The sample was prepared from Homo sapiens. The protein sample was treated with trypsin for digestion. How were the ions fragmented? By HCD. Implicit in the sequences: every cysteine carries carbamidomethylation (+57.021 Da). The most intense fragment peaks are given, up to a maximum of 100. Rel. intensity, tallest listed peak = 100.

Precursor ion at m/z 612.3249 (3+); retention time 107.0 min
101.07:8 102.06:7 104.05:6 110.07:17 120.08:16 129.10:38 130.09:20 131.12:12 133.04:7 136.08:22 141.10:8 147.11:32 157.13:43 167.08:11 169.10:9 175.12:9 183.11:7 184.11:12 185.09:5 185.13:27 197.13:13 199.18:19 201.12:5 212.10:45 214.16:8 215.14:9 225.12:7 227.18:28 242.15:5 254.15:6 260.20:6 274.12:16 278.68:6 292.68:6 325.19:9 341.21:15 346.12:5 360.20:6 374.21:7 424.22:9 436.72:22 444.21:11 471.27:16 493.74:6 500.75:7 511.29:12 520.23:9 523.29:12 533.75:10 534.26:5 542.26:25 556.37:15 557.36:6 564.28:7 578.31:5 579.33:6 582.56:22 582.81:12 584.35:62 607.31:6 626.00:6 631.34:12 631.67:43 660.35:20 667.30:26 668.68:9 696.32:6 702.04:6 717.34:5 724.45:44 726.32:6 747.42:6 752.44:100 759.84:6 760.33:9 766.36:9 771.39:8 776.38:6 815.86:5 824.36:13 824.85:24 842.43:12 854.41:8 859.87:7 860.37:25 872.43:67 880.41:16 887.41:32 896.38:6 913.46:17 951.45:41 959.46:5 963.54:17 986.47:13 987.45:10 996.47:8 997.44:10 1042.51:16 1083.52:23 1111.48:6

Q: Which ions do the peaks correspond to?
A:
* 147.11 = y1 +K
* 424.22 = y4 +GGY
* 523.29 = y5 +V
* 660.35 = y6 +H
* 872.43 = y8 +PD
* 436.72 = y8 2+
* 986.47 = y9 +N
* 493.74 = y9 2+
* 1083.52 = y10 +P
* 542.26 = y10 2+
* 471.27 = b4
* 584.35 = b5 +L
* 292.68 = b5 2+
* 341.21 = b6 2+ +P
* 752.44 = b7 +A
* 963.54 = b9 +PN
* 129.10 = y1-H2O
* 130.09 = y1-NH3
* 854.41 = y8-H2O
* 533.75 = y10-NH3 2+
* 724.45 = a7
* 325.19 = int(NLP)
* 110.07 = immonium H
* 136.08 = immonium Y

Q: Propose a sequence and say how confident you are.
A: SRINLPAPNPDHVGGYK (0.99)

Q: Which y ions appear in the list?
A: y1, y4, y5, y6, y8, y9 and y10.

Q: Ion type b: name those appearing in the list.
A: b4, b5, b6, b7 and b9.